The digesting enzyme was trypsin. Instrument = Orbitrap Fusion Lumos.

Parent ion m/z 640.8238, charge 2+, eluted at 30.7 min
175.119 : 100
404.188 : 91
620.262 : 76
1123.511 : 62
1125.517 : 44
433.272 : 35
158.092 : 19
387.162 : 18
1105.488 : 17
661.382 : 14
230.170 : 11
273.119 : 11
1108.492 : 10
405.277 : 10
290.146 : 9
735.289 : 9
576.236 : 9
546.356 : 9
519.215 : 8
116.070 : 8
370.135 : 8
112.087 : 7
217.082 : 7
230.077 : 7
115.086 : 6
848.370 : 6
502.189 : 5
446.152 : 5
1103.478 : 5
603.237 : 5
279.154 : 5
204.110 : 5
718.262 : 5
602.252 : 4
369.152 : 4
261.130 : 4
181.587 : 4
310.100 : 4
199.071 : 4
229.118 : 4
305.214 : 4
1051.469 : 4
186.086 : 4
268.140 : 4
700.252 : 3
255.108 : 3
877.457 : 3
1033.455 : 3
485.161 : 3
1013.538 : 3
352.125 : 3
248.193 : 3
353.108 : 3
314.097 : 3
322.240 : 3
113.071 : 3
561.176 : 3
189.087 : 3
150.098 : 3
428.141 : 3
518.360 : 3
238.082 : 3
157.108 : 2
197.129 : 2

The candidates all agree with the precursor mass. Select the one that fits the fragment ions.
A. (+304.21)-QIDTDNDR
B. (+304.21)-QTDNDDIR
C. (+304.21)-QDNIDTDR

Option A.

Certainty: confident
Identified fragments: 112.087 [immonium R-NH3], 157.108 [y1-H2O], 158.092 [y1-NH3], 175.119 [y1], 189.087 [internal DT-CO], 199.071 [internal DT-H2O], 217.082 [internal DT], 229.118 [internal ID], 230.077 [internal DN], 273.119 [y2-NH3], 290.146 [y2], 305.214 [intact tag], 387.162 [y3-NH3], 404.188 [y3], 405.277 [a1], 433.272 [b1], 446.152 [internal DTDN], 502.189 [y4-NH3], 518.360 [a2], 519.215 [y4], 546.356 [b2], 602.252 [y5-H2O], 603.237 [y5-NH3], 620.262 [y5], 661.382 [b3], 718.262 [y6-NH3], 735.289 [y6], 848.370 [y7], 877.457 [b5]